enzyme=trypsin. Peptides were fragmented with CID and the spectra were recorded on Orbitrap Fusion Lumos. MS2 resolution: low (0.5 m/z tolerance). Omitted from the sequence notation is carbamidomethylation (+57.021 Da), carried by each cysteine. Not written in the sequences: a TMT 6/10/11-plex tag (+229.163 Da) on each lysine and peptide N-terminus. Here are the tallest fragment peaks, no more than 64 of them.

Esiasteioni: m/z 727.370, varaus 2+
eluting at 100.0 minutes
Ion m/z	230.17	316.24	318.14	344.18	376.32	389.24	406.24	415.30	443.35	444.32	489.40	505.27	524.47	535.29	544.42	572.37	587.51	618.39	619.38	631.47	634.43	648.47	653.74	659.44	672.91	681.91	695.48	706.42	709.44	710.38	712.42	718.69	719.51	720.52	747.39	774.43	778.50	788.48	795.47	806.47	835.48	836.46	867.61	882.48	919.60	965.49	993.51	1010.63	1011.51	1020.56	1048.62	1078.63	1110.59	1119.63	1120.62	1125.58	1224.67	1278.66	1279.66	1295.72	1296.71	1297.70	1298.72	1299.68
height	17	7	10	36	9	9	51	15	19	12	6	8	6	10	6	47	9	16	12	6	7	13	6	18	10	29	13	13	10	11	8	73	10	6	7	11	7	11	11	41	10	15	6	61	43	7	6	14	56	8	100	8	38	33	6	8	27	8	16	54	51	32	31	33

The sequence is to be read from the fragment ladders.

In neutral form, the 2+ precursor at m/z 727.370 has a mass of 1452.725 Da.

Reading the y ions from the C-terminus, with water plus a proton (19.018) as the start:
y? 406.24: +387.22 = a stretch that the mass alone does not identify
y? 535.29: +129.05 = E
y? 648.47: +113.18 = L/I
y? 795.47: +147.00 = F
y? 882.48: +87.01 = S
y? 1011.51: +129.03 = E
y? 1110.59: +99.08 = V
The last y ion falls 343.14 short of MH+, which corresponds to N with the terminal +229.16

b series | from N-terminus | start H+ (1.007):
b1 344.18: +343.17 = N with the terminal +229.16
b2 443.35: +99.17 = V
b3 572.37: +129.02 = E
b4 659.44: +87.07 = S
b5 806.47: +147.03 = F
b6 919.60: +113.13 = L/I
b7 1048.62: +129.02 = E
b8 1119.63: +71.01 = A
b9 1279.66: +160.03 = C(+57.02)
From: last b ion; to: whole peptide (MH+ - H2O); difference: 156.06 = R

The spectrum matches NVESFLEACR, whose calculated mass is 1452.723 Da. These steps cannot tell L from I.

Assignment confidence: confident, 99%
Labelled peaks: a_1 at 316.24 | y_2-NH3 at 318.14 | b_1 at 344.18 | y_3-NH3 or y_6-H2O 2+ at 389.24 | y_3 at 406.24 | a_2 at 415.30 | b_2 at 443.35 | y_4 at 535.29 | a_3 at 544.42 | b_3 at 572.37 | y_5 at 648.47 | b_4 at 659.44 | precursor-H2O 2+ at 718.69 | b_5-H2O at 788.48 | y_6 at 795.47 | b_5 at 806.47 | y_7 at 882.48 | b_6 at 919.60 | y_8-H2O at 993.51 | y_8 at 1011.51 | a_7 at 1020.56 | b_7 at 1048.62 | y_9 at 1110.59 | b_8 at 1119.63 | b_8 isotope at 1120.62 | b_9 at 1279.66